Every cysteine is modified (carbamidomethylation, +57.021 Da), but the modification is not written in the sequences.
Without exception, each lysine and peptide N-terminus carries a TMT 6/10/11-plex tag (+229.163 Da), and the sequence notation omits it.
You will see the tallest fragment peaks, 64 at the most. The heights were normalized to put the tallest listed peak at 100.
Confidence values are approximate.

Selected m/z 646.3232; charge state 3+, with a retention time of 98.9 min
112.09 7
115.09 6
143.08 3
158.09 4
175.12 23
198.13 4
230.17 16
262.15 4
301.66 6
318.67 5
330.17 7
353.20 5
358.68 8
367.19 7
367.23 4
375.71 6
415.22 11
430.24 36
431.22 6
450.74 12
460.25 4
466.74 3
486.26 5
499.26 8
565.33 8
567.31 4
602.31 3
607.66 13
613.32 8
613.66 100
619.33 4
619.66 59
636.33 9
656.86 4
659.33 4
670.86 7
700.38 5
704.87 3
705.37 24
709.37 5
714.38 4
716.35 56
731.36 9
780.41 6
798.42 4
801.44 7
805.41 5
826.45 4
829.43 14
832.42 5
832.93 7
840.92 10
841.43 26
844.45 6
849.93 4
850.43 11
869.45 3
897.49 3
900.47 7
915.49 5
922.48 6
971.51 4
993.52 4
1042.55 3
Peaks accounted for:
- y_1, 175.12
- y_2, 262.15
- y_4, 430.24
- b_6, 602.31
- b_7, 659.33
- b_8, 716.35
- b_9, 829.43
- b_10, 900.47
- b_11, 971.51
- b_12, 1042.55
- b_15 2+, 670.86
- y_1-NH3, 158.09
- y_5-H3PO4, 499.26
- y_17-H3PO4 2+, 704.87
- b_16-H3PO4 2+, 705.37
- b_19-H3PO4 2+, 832.93
- a_9, 801.44
- p-H3PO4 3+, 613.66
- int AA-CO, 115.09
- int AA, 143.08
- immonium R-NH3, 112.09
- cleaved tag, 230.17
Peptide: GGSGGGGGLAAAAARS[Phospho]PASR
Reliability: 0.99
Chemical formula: C72[13C]4H131N27[15N]O29P; Calculated mass: 1935.9479 Da; Share of listed intensity explained: 52%

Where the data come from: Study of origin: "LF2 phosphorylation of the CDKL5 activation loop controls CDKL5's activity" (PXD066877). Organism of origin: Chlamydomonas reinhardtii. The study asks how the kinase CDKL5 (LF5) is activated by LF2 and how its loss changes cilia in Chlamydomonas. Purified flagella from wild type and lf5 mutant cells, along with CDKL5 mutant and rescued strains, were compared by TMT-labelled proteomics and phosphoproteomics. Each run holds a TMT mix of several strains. Recorded for this sample: method: TMT 6-plex, Q Exactive Plus. The protein sample was treated with trypsin for digestion. Fragmentation | HCD.